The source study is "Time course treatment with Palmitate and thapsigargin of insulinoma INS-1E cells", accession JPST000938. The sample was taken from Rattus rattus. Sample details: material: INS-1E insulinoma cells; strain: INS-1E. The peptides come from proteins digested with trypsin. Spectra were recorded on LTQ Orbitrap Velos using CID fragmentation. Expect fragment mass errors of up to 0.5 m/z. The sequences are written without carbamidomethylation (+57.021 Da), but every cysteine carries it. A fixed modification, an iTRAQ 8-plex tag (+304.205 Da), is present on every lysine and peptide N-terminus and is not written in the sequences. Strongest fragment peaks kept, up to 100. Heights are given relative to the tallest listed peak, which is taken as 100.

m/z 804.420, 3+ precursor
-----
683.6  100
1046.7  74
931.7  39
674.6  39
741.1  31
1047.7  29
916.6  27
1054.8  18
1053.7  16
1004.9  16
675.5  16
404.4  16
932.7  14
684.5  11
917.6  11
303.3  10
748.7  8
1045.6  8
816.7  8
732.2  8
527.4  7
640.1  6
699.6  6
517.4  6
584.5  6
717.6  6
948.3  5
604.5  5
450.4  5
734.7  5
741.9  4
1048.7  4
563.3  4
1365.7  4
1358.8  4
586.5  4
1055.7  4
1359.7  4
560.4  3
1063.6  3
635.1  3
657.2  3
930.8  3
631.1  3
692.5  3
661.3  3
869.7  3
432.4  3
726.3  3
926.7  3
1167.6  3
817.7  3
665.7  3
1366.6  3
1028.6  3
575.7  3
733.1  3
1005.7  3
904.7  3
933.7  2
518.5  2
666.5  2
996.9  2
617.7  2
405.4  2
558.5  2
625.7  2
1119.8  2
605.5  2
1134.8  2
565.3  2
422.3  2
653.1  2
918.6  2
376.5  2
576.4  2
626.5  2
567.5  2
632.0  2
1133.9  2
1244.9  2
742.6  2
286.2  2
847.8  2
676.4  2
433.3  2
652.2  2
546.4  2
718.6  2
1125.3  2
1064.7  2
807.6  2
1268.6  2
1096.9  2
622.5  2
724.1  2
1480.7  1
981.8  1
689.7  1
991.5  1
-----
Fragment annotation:
m/z 303.3: y2
m/z 404.4: b1
m/z 405.4: b1 isotope
m/z 432.4: y3
m/z 517.4: b2
m/z 518.5: b2 isotope
m/z 560.4: y4
m/z 584.5: y9²⁺
m/z 586.5: b3-H2O
m/z 604.5: b3
m/z 605.5: b3 isotope
m/z 635.1: y10²⁺
m/z 674.6: y11-H2O²⁺ or y5
m/z 683.6: y11²⁺
m/z 699.6: b4-H2O
m/z 717.6: b4
m/z 718.6: b4 isotope
m/z 741.1: y12²⁺
m/z 748.7: b11²⁺
m/z 816.7: b5
m/z 817.7: b5 isotope
m/z 869.7: b13²⁺
m/z 904.7: y15²⁺
m/z 916.6: y7
m/z 917.6: y7 isotope
m/z 926.7: b14²⁺
m/z 931.7: b6
m/z 932.7: b6 isotope
m/z 1004.9: y17²⁺
m/z 1046.7: b7
m/z 1047.7: b7 isotope
m/z 1053.7: y8
m/z 1167.6: y9
m/z 1244.9: b9
m/z 1358.8: b10
m/z 1359.7: b10 isotope
m/z 1365.7: y11
m/z 1366.6: y11 isotope
Likeliest peptide: VLSLVDDPTNHIENQEQR [very strong]
PTMs: only the fixed ones
Intensity explained: 72%
From protein: Large ribosomal subunit protein mL37 (Mrpl37, Q6AXT0)
Protein positions: 136-153